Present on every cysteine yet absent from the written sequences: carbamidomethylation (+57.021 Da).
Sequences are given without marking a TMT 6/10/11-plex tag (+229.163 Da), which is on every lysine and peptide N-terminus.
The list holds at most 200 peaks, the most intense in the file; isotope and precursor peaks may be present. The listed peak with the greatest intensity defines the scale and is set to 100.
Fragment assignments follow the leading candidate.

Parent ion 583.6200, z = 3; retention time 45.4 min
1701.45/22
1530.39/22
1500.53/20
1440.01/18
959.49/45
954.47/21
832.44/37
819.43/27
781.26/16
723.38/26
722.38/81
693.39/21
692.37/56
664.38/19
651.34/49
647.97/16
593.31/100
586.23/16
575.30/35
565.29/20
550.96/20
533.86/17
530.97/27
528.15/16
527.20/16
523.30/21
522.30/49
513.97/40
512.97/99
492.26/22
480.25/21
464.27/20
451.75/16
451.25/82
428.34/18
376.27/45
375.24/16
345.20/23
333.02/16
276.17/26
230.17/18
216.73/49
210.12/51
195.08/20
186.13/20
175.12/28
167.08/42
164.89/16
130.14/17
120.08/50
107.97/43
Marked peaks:
593.31,b3
722.38,y6
692.37,b4
120.08,immonium F
651.34,y5
522.30,y4
959.49,y9-H3PO4
832.44,b6-H3PO4
575.30,b3-H2O
175.12,y1
819.43,y7
276.17,y2
723.38,y6+i
345.20,b1
492.26,b2
480.25,y9-H3PO4²⁺
523.30,y4+i
550.96,precursor-H3PO4³⁺
464.27,a2
664.38,a4
230.17,cleaved tag
130.14,reporter ion
375.24,y3
Peptide matches:
1. DFTVAS[+79.9663]PAEFVTR, 0.99
Theoretical neutral mass: 1747.8385 Da | Precursor error: -0.2 ppm

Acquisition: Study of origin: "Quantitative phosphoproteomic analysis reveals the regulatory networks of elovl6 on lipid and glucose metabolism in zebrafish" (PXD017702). Sample organism: Danio rerio. Proteins were digested with trypsin. The spectra come from Q Exactive Plus, and fragmentation was by HCD.